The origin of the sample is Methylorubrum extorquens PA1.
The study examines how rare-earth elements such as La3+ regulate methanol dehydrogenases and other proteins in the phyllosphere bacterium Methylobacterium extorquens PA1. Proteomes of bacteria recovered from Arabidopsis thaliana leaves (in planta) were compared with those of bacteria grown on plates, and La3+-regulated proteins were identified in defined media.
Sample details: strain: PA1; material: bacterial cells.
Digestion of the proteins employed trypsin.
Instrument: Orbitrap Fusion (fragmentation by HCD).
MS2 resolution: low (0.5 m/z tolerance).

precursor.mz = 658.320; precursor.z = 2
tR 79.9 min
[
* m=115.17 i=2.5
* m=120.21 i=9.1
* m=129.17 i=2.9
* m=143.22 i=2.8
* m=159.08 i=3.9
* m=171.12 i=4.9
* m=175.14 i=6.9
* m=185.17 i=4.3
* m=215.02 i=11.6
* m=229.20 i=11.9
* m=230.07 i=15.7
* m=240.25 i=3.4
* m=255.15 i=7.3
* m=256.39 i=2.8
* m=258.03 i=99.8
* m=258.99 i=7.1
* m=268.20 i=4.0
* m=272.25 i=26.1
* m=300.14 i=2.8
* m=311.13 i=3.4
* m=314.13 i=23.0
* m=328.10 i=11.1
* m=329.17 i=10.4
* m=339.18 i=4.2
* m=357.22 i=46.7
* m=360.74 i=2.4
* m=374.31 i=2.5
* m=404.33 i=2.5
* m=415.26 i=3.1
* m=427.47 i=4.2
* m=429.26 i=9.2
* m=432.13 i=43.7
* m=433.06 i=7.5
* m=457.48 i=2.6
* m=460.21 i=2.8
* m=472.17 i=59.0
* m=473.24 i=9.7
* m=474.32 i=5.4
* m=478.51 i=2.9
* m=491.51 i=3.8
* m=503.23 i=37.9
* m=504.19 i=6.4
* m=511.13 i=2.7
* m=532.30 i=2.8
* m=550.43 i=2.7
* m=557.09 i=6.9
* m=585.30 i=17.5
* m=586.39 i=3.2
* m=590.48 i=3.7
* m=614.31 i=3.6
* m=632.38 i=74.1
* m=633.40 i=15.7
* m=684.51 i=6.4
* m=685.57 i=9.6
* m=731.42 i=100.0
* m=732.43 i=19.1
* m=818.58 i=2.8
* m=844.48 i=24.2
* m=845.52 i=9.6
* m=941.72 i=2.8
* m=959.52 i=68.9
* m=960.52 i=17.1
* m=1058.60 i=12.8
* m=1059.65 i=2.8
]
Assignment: [Carbamyl]-DVVDIVEAC[Carbamidomethyl]PR
How sure: 90%
Modifications: carbamylation on the N-terminus and carbamidomethylation on C9; Intensity explained: 80%; Bonds covered: 10 of 10; Protein: CoA ester lyase (mclA, P71503); Residues: 88-98; Organism: Methylorubrum extorquens
Fragment annotation: y6 at 731.42; b2 at 258.03; y5 at 632.38; y8 at 959.52; b4 at 472.17; b3 at 357.22; y3 at 432.13; y4 at 503.23; y2 at 272.25; y7 at 844.48; y6+i at 732.43; b5 at 585.30; y8+i at 960.52; a2 at 230.07; y5+i at 633.40; y9 at 1058.60; b4+i at 473.24; y7+i at 845.52; y3+i at 433.06; y2-17 at 255.15; y1 at 175.14; y4+i at 504.19; b6 at 684.51; b3-18 at 339.18; b1 at 159.08; y5-18 at 614.31; b2-18 at 240.25; b5+i at 586.39; y3-17 at 415.26; y9+i at 1059.65